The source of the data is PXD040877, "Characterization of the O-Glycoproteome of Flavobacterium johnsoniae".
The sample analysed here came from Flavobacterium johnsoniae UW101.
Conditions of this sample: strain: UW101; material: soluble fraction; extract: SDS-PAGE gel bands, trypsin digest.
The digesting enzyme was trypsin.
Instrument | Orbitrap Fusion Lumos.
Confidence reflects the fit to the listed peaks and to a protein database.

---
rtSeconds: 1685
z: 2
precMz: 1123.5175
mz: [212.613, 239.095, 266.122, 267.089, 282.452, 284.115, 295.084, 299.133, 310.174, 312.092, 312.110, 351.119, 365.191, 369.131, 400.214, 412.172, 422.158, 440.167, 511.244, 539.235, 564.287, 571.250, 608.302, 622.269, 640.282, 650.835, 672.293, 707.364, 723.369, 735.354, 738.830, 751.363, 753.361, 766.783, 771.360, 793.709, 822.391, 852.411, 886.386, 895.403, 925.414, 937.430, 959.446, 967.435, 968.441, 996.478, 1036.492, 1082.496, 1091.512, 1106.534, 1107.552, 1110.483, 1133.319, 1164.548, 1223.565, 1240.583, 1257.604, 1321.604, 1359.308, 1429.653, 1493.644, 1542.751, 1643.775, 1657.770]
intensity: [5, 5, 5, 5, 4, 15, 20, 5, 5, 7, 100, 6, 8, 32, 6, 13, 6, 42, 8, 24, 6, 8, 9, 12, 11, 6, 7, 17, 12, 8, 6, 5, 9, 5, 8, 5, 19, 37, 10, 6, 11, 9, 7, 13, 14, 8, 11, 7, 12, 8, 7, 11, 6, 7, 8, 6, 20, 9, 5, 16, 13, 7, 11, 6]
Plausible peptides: {"[Carbamyl]-MHGAVTLGDGGALHDVTNM[Oxidation]YK": "leaning"}
Precursor neutral mass: 2245.020 Da
Labelled peaks:
m/z 266.122: internal HGA
m/z 284.115: a2
m/z 310.174: y2
m/z 312.110: b2
m/z 351.119: b3-H2O
m/z 365.191: internal HGAV
m/z 369.131: b3
m/z 412.172: a4
m/z 422.158: b4-H2O
m/z 440.167: b4
m/z 539.235: b5
m/z 571.250: y4
m/z 608.302: y5-CH4SO
m/z 622.269: b6-H2O
m/z 640.282: b6
m/z 672.293: y5
m/z 707.364: y6-CH4SO
m/z 735.354: b7-H2O
m/z 738.830: y14-NH3(2+)
m/z 753.361: b7
m/z 771.360: y6
m/z 822.391: y7-CH4SO
m/z 886.386: y7
m/z 895.403: b18(2+)
m/z 925.414: b9
m/z 959.446: y19-NH3(2+)
m/z 1036.492: y20(2+)
m/z 1082.496: a12
m/z 1091.512: p-CH4SO(2+)
m/z 1110.483: b12
m/z 1223.565: b13
m/z 1257.604: y12-CH4SO
m/z 1321.604: y12
m/z 1429.653: y14-CH4SO
m/z 1493.644: y14
m/z 1643.775: y16-CH4SO
m/z 1657.770: b17-H2O